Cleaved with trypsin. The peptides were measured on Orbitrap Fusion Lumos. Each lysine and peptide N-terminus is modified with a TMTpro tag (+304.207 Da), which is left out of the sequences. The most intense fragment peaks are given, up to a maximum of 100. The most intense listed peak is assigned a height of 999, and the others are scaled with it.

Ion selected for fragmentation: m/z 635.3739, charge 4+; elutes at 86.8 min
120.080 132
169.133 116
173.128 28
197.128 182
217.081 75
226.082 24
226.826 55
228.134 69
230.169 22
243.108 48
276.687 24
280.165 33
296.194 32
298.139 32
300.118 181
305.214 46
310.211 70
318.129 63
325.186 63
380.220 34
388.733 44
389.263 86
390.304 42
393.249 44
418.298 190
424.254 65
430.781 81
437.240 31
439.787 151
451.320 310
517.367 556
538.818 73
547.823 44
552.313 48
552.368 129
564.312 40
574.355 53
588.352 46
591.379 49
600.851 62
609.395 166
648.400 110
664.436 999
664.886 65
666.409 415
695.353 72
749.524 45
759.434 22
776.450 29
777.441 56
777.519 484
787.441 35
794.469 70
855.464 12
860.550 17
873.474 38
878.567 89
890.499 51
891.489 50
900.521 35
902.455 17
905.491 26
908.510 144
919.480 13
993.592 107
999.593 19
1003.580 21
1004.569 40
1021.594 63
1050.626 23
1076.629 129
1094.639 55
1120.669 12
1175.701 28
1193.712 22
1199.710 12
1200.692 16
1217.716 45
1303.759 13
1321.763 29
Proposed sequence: LVFITDTVQPVINQGGTK - very high, 99%
Mods: only the fixed ones
Precursor mass error: -1.9 ppm
Bond coverage: 17 of 17
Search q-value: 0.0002
Precursor neutral mass: 2537.466 Da
Stretches of unproven order: none
Identified fragments: 120.080: imm F; 169.133: internal-PV-CO; 197.128: internal-PV; 217.081: internal-TD; 228.134: internal-VQ; 243.108: internal-NQ; 276.687: y2^2+; 296.194: y3-H2O^2+; 300.118: internal-TDT-H2O; 305.214: intact tag; 310.211: internal-PVI; 318.129: internal-TDT; 325.186: internal-VQP; 388.733: y5-H2O^2+; 390.304: a1; 418.298: b1; 424.254: internal-VQPV; 451.320: y1; 517.367: b2; 552.313: internal-PVINQ; 552.368: y2; 591.379: y3-H2O; 600.851: y9-NH3^2+; 609.395: y3; 648.400: y4-H2O; 664.436: b3; 666.409: y4; 749.524: a4; 777.441: y5-NH3; 777.519: b4; 794.469: y5; 860.550: b5-H2O; 878.567: b5; 890.499: y6-H2O; 891.489: y6-NH3; 908.510: y6; 993.592: b6; 1003.580: y7-H2O; 1004.569: y7-NH3; 1021.594: y7; 1076.629: b7-H2O; 1094.639: b7; 1120.669: y8; 1175.701: b8-H2O; 1193.712: b8; 1199.710: y9-H2O; 1200.692: y9-NH3; 1217.716: y9; 1303.759: b9-H2O; 1321.763: b9